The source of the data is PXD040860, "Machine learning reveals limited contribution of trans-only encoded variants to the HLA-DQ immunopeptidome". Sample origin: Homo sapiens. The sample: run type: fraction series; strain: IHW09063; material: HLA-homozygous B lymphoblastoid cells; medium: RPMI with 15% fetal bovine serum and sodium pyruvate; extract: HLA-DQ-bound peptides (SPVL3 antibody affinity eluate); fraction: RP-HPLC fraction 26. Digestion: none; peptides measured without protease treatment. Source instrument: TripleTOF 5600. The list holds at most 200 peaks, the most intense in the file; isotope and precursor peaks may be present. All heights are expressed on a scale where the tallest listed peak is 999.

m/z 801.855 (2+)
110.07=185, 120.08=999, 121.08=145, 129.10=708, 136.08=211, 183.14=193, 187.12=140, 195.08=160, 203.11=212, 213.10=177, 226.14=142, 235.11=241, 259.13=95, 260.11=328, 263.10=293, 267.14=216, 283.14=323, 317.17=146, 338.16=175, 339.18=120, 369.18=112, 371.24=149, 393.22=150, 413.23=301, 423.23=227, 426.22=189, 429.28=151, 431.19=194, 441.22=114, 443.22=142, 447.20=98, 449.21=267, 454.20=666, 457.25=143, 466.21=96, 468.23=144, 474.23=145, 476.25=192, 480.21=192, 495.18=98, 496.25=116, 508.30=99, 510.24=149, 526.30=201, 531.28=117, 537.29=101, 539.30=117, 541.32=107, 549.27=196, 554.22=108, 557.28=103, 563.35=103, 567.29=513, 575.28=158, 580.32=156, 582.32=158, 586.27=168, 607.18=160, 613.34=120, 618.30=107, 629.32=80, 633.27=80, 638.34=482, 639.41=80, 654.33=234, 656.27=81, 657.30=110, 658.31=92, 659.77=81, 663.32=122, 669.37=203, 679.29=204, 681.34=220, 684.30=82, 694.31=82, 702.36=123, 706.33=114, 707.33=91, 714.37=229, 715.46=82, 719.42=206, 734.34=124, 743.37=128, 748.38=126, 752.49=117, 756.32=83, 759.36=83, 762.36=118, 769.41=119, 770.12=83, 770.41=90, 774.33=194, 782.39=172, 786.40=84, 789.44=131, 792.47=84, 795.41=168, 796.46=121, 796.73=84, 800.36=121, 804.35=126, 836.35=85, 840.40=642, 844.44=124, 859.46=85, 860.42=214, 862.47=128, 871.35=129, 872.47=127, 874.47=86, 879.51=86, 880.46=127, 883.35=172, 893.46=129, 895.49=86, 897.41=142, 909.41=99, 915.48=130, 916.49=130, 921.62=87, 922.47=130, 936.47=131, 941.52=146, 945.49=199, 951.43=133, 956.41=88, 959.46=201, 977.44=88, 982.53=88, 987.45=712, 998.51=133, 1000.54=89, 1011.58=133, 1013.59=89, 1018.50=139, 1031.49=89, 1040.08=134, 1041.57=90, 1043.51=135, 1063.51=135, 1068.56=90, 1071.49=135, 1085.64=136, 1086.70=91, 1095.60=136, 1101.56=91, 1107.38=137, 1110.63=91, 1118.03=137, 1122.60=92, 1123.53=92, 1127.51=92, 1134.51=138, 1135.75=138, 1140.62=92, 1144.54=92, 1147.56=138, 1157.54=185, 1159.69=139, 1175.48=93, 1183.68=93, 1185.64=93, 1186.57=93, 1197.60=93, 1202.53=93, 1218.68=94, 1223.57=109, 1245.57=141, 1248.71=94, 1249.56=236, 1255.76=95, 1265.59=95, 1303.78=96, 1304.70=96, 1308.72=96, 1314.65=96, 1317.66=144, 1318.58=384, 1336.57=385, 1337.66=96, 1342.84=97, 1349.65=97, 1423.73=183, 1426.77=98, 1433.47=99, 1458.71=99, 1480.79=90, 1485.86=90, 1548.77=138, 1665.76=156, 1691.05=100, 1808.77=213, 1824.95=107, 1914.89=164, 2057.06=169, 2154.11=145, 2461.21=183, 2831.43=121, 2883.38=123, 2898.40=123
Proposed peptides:
1. AASHSLASDFFDSFT, confident
Mods: none
Elemental formula: C72H99N17O25
Calculated monoisotopic mass: 1601.6998 Da
Share of listed intensity explained: 15%
Organism: Homo sapiens
Neutral mass: 1601.695 Da
Order not shown by the fragments: A1-S5, S8-D9, F14-T15
Identified fragments: 110.07 is immonium H, 454.20 is b(5), 549.27 is b(6)-18, 567.29 is b(6), 638.34 is b(7), 840.40 is b(9), 959.46 is a(10), 987.45 is b(10), 1134.51 is b(11), 1249.56 is b(12), 1318.58 is b(13)-18, 1336.57 is b(13)